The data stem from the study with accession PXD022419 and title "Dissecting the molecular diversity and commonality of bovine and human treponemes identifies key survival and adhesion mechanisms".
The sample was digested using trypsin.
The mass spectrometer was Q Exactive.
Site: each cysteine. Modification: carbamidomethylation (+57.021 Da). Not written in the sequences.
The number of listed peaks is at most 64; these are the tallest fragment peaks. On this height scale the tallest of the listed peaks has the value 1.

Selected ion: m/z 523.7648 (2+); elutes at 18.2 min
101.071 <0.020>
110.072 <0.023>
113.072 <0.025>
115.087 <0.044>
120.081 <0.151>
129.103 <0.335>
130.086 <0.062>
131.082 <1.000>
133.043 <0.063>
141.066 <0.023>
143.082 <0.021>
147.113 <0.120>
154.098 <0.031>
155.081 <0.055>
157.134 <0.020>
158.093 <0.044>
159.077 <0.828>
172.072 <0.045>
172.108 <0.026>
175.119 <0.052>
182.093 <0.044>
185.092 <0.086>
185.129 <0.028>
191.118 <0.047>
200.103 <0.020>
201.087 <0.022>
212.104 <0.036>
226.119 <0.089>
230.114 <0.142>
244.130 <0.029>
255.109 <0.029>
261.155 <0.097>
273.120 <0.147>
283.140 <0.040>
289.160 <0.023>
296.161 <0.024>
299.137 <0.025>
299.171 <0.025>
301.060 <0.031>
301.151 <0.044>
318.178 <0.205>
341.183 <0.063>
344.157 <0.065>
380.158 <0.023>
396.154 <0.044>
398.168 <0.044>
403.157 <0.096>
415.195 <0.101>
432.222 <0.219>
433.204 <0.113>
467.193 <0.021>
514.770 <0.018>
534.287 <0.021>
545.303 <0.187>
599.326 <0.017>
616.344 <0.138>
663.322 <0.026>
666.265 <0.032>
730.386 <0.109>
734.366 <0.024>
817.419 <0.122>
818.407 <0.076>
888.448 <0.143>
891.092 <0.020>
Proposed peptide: SAASNALNGNK
Assignment confidence: 0.99
Formula: C41H71N15O17
Share of listed intensity explained: 74%
Backbone bonds with an ion: 9 of 10
Source protein: Large ribosomal subunit protein uL22 (rplV, A0AA87NNP3)
Location: 60-70
Measured neutral mass: 1045.515 Da
Order not fixed by the main ion series: S1-A2
Ion assignments: 147.113 = y1, 261.155 = y2, 318.178 = y3, 432.222 = y4, 545.303 = y5, 616.344 = y6, 730.386 = y7, 817.419 = y8, 888.448 = y9, 159.077 = b2, 230.114 = b3, 129.103 = y1-H2O, 130.086 = y1-NH3, 244.130 = y2-NH3, 301.151 = y3-NH3, 415.195 = y4-NH3, 141.066 = b2-H2O, 212.104 = b3-H2O, 299.137 = b4-H2O, 131.082 = a2, 115.087 = int AA-CO, 143.082 = int AA, 157.134 = int AL-CO, 172.072 = int NG, 185.129 = int AL, 255.109 = int ASN-H2O, 273.120 = int ASN, 299.171 = int NAL, 344.157 = int AASN